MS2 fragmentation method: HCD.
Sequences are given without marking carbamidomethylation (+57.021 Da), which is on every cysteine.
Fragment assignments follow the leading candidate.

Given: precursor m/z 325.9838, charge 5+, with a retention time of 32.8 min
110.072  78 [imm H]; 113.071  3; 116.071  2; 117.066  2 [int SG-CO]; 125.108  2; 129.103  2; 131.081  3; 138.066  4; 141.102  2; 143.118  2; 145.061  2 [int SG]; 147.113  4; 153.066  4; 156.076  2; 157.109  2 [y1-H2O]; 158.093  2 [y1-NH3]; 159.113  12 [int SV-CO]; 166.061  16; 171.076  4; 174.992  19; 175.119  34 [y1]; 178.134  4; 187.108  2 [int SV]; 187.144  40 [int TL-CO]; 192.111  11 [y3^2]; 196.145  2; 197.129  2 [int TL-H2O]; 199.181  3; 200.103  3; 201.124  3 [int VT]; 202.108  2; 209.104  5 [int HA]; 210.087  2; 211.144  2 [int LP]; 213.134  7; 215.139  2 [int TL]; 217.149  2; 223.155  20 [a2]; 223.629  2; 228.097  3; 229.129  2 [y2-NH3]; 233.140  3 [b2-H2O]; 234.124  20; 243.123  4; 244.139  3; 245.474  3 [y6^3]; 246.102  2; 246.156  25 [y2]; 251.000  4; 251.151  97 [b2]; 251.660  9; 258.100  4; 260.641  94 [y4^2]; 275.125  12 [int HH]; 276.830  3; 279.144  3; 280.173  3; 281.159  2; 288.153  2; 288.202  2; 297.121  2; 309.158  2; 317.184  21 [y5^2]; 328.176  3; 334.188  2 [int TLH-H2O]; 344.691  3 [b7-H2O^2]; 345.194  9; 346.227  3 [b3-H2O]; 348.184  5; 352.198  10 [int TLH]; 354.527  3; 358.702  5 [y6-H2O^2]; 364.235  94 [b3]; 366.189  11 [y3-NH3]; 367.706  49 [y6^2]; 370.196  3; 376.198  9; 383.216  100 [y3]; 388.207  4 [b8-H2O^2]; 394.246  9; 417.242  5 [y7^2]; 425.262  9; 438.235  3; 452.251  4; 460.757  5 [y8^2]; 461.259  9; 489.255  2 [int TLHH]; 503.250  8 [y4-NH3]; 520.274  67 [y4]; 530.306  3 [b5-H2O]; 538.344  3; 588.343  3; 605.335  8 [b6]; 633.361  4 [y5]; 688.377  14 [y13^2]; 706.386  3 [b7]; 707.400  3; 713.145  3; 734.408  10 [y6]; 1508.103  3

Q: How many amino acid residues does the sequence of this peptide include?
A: The peptide is 15 residues long.

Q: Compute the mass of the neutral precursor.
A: In daltons, 1624.883, from (m/z − 1.00728) × 5.

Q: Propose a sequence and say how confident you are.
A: LHLPSGTSVTLHHAR (0.99)

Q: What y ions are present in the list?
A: y1, y2, y3, y4, y5, y6, y7, y8 and y13.

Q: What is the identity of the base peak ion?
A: The ion y3 accounts for m/z 383.216: the last 3 residues (HAR), charge 1+.

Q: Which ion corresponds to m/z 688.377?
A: The peak at m/z 688.377 is assigned to y13^2, which represents the last 13 residues (LPSGTSVTLHHAR), charge 2+.